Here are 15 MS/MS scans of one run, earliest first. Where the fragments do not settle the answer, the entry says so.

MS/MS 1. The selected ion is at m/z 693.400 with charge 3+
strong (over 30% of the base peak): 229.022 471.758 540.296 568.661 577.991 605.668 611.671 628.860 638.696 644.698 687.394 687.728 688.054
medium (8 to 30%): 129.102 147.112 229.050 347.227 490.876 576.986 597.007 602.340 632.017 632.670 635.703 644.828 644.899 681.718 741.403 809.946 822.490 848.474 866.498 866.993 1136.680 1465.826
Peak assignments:
147.112  y1 +K
347.227  y3 +TV
822.490  y8
1136.680  y11 +SVK
471.758  b8 2+
628.860  b11 2+ +SVK
741.403  b14 2+ +PGA
809.946  b15 2+ +H
866.498  b16 2+ +L
129.102  y1-H2O
687.394  p-H2O 3+
687.728  p-NH3 3+
Candidate sequences:
1. KRAVSREDSVKPGAHLTVK | 90%

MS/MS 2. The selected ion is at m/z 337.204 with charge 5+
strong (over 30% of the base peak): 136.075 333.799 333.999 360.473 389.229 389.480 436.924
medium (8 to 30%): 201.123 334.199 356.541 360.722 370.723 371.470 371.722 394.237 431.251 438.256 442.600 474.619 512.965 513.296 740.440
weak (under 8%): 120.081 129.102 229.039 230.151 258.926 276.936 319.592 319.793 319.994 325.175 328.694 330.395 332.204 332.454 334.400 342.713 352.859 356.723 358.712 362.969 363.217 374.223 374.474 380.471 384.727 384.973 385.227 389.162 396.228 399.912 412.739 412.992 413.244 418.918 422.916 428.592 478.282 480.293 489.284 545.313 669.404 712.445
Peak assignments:
399.912  y10 3+
442.600  y11 3+ +Q
480.293  y12 3+ +I
413.244  b7 2+
333.799  p-NH3 5+
333.999  p-NH3 5+ M+1
334.199  p-NH3 5+ M+2
334.400  p-NH3 5+ M+3
Candidate sequences:
1. KDIQLARRIRGERA | 90%

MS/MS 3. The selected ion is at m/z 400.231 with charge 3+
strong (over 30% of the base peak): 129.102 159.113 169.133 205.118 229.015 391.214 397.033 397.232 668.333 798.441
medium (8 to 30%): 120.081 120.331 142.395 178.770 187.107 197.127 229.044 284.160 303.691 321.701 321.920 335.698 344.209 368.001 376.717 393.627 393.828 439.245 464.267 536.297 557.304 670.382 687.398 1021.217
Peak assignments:
205.118  y2 +SV
557.304  b6
670.382  b7 +I
335.698  b7 2+
798.441  b8 +Q
187.107  y2-H2O
391.214  b8-NH3 2+
439.245  b9-H2O 2+
284.160  int. PVS
Candidate sequences:
1. KGKGGEIQPVSV | 90%

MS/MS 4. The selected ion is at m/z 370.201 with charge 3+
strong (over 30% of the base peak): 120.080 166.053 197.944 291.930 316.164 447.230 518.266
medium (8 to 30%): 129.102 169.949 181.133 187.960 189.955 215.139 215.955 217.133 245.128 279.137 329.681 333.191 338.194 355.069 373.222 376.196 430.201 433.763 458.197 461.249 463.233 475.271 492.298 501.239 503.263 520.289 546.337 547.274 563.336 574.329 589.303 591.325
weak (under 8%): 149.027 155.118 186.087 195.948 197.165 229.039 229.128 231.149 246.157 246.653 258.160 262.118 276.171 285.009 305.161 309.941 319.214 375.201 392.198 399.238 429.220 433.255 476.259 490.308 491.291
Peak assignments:
246.157  y2 +RA
333.191  y3 +S
447.230  y4 +N
518.266  y5 +A
589.303  y6 +A
276.171  b2 +KF
373.222  b3 +P
520.289  b4 +F
591.325  b5 +A
229.128  y2-NH3
316.164  y3-NH3
429.220  y4-H2O
430.201  y4-NH3
501.239  y5-NH3
258.160  b2-H2O
503.263  b4-NH3
492.298  a4
563.336  a5
186.087  int. AN
217.133  int. FP-CO
245.128  int. FP
392.198  int. FPF
463.233  int. FPFA
120.080  F immonium
Candidate sequences:
1. KFPFAANSRA | 99%

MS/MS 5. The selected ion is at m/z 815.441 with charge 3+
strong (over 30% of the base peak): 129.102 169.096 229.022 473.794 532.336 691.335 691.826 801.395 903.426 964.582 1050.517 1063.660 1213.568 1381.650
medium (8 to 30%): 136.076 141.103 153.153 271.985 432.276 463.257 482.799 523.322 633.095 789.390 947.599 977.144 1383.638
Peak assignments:
789.390  y7
903.426  y8 +N
1213.568  y10 +YF
1381.650  y12 +PA
691.335  y12 2+
129.102  b2 2+ +KK
432.276  b8 2+
964.582  b9 +T
482.799  b9 2+
1063.660  b10 +V
532.336  b10 2+
473.794  b9-H2O 2+
523.322  b10-H2O 2+
141.103  int. PA-CO
169.096  int. PA
136.076  Y immonium
Candidate sequences:
1. KKVTHAVVTVPAYFNDAQRQAT | 90%

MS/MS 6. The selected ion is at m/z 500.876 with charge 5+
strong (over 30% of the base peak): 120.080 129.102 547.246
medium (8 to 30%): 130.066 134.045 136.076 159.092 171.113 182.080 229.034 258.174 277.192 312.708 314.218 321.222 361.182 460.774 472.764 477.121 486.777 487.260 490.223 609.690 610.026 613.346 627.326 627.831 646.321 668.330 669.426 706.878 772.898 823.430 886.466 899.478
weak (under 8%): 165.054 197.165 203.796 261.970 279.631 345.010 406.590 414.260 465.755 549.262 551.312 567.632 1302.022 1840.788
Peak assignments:
361.182  y3 +GRE
490.223  y4 +E
547.246  y5 +G
646.321  y6 +V
772.898  y14 2+
823.430  y15 2+ +T
669.426  b6
487.260  int. DSKR
159.092  W immonium
Candidate sequences:
1. KIKDIAWTEDSKRIAVVGEGRE | 90%

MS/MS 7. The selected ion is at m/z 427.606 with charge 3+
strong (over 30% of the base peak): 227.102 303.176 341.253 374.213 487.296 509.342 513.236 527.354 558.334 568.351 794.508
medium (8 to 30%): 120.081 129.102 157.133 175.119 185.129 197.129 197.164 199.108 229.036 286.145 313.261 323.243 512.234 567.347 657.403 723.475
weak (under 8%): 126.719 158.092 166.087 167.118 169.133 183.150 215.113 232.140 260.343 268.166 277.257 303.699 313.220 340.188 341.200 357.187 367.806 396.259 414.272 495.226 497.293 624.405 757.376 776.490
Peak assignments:
175.119  y1 +R
232.140  y2 +G
303.176  y3 +A
374.213  y4 +A
487.296  y5 +I
558.334  y6 +A
657.403  y7 +V
313.220  b3 +KAL
527.354  b5 +LT
624.405  b6 +P
723.475  b7 +V
794.508  b8 +A
158.092  y1-NH3
215.113  y2-NH3
357.187  y4-NH3
509.342  b5-H2O
303.699  b6-H2O 2+
157.133  int. AL-CO
169.133  int. PV-CO
185.129  int. AL
197.129  int. PV
199.108  int. TP
268.166  int. PVA
Candidate sequences:
1. KALLTPVAIAAGR | 98%

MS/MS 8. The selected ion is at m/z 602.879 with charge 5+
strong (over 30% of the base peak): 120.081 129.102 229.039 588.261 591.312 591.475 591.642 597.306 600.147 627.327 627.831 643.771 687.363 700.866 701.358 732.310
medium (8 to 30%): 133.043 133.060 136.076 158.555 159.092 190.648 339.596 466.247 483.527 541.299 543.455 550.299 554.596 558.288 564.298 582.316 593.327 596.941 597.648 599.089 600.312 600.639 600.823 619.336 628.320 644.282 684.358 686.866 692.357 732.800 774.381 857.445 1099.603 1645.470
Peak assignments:
133.060  y2 +GG
588.261  y12 2+
732.310  y14 2+ +C(cam)Q
1099.603  b9
550.299  b9 2+
627.327  b11 2+ +PG
700.866  b12 2+ +F
774.381  b13 2+ +M(ox)
643.771  y13-NH3 2+
541.299  b9-H2O 2+
692.357  b12-NH3 2+
120.081  F immonium
133.043  C(cam) immonium
627.831  b11 2+ M+1
Candidate sequences:
1. KGSC(cam)FHRIIPGFM(ox)C(cam)QGGDFTRHNGTGG | 60%

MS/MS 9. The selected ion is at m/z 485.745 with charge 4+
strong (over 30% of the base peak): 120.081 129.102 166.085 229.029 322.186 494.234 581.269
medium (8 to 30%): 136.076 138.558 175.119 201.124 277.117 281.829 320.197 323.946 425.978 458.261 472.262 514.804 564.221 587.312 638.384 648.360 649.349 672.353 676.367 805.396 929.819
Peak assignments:
175.119  y1 +R
322.186  y2 +F
494.234  y4 +GD
581.269  y5 +S
458.261  b4
587.312  b5 +E
472.262  b8 2+ +KDI
201.124  int. IS
120.081  F immonium
Candidate sequences:
1. KTDLEKDIISDTSGDFR | 90%

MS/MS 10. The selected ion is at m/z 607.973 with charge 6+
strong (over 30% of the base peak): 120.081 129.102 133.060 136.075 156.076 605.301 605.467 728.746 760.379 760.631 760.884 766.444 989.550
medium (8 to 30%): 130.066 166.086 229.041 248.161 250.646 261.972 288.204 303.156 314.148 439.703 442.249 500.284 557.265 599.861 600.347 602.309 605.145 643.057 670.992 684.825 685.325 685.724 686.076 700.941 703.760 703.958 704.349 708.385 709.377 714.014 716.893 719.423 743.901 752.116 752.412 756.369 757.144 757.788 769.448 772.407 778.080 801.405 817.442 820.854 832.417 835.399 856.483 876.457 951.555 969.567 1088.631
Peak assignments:
156.076  y1 +H
314.148  y3 +SA
442.249  y4 +K
605.301  y5 +Y
303.156  y5 2+
439.703  y8 2+ +ASD
684.825  y13 2+
835.399  y16 2+ +PGF
557.265  y16 3+
670.992  y19 3+ +GQR
714.014  y20 3+ +E
716.893  b13 2+
752.412  b14 2+ +A
778.080  b22 3+
832.417  b23 3+ +Y
708.385  b13-NH3 2+
743.901  b14-NH3 2+
605.145  p-NH3 6+
120.081  F immonium
136.075  Y immonium
685.325  y13 2+ M+1
Candidate sequences:
1. KGRGLSLSRFSWGAEGQRPGFGYGGRASDYKSAH | 90%
Another precursor seems to contribute: KVVDVLDSIKT [z=2] - y2 248.161, b7 769.448, b8 856.483, b9 969.567, y9 989.550

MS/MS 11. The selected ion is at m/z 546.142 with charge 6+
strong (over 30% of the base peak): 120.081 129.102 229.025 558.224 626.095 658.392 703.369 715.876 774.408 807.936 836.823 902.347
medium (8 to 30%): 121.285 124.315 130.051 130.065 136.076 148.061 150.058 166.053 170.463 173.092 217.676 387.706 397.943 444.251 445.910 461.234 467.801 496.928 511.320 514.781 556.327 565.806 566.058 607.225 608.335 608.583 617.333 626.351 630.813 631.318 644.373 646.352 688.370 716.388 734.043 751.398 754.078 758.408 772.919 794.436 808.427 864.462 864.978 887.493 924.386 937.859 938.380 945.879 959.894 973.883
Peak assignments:
148.061  y1 +E
461.234  y5
646.352  y7 +GK
703.369  y8 +G
774.408  y9 +A
387.706  y9 2+
887.493  y10 +I
444.251  y10 2+
754.078  y24 3+
511.320  b5
658.392  b6 +F
937.859  b29 3+
130.051  y1-H2O
688.370  y16-H2O 2+
120.081  F immonium
Candidate sequences:
1. KPVVSFIAGLTAPPGRRMGHAGAIIAGGKGGAKE | 90%

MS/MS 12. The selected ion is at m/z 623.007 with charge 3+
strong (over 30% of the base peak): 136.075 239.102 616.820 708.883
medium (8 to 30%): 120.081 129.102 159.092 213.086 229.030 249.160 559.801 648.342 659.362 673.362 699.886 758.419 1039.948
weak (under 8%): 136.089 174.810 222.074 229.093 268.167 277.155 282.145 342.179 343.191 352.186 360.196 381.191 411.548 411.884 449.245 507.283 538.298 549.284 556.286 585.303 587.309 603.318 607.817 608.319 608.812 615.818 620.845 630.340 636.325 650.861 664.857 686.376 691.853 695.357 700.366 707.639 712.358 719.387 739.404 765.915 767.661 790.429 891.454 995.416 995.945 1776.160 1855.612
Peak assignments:
239.102  y2 +YG
352.186  y3 +L
381.191  b3 +KDH
549.284  b5 +PA
648.342  b6 +V
719.387  b7 +A
360.196  b7 2+
790.429  b8 +A
891.454  b9 +T
559.801  b11 2+ +LN
616.820  b12 2+ +N
673.362  b13 2+ +L
708.883  b14 2+ +A
758.419  b15 2+ +V
630.340  b6-H2O
607.817  b12-H2O 2+
608.319  b12-NH3 2+
664.857  b13-NH3 2+
699.886  b14-H2O 2+
700.366  b14-NH3 2+
229.093  int. NN
249.160  int. LY-CO
268.167  int. PAV
277.155  int. LY
342.179  int. LNN
136.075  Y immonium
Candidate sequences:
1. KDHPAVAATLNNLAVLYG | 99%

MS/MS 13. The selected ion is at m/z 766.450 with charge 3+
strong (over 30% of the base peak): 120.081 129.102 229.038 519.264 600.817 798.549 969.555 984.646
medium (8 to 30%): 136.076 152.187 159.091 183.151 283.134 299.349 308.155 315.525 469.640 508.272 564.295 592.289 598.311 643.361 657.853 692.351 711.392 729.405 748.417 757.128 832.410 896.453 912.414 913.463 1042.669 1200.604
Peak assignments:
798.549  y7
984.646  y9 +SV
508.272  b9 2+
1200.604  b11 +AN
600.817  b11 2+
129.102  y1-H2O
592.289  b11-NH3 2+
692.351  b13-NH3 2+
Candidate sequences:
1. KSVRGC(cam)IVDANLSVLNLVIVK | 60%

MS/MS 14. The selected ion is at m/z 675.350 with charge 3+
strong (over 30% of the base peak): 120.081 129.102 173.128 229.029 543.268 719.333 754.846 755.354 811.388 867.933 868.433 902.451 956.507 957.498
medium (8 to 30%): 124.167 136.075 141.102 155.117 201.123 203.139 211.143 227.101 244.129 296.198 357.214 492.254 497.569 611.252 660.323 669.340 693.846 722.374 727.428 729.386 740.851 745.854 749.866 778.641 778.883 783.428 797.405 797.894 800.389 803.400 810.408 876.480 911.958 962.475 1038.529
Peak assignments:
203.139  y2 +LA
244.129  b2 +KD
357.214  b3 +I
660.323  b6 +TSD
719.333  b13 2+
754.846  b14 2+ +A
811.388  b15 2+ +L
867.933  b16 2+ +L
227.101  b2-NH3
745.854  b14-H2O 2+
902.451  b17-H2O 2+
669.340  p-H2O 3+
120.081  F immonium
755.354  b14 2+ M+1
868.433  b16 2+ M+1
Candidate sequences:
1. KDITSDTSGDFRNALLSLA | 90%

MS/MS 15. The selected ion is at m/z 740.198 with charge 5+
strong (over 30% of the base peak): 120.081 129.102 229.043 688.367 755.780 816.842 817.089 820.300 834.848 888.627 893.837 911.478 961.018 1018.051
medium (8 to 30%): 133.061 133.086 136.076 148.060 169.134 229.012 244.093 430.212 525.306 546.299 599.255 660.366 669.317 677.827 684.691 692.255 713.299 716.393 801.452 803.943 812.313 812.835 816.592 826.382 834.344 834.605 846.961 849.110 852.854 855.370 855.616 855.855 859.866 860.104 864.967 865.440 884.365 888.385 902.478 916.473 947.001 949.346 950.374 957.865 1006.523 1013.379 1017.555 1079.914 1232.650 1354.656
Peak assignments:
133.061  y1 +N
599.255  y7
713.299  y8 +N
826.382  y9 +I
1354.656  y14
677.827  y14 2+
846.961  b16 2+
911.478  b17 2+ +E
961.018  b18 2+ +V
1017.555  b19 2+ +I
716.393  b20 3+ +L
957.865  b27 3+
244.093  y3-NH3
669.317  y14-NH3 2+
902.478  b17-H2O 2+
120.081  F immonium
136.076  Y immonium
1018.051  b19 2+ M+1
Candidate sequences:
1. KGVPLYRHIADLAGNSEVILPVPAFNVINGGSHAGN | 90%

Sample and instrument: The sample was taken from Homo sapiens. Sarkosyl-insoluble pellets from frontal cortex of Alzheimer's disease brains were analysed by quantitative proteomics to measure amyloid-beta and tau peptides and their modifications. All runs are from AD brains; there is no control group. The sample: material: frontal cortex; clinical group: Alzheimer's disease. Cleavage enzyme: Lys-N. Precursors were fragmented using HCD; instrument: Orbitrap Eclipse.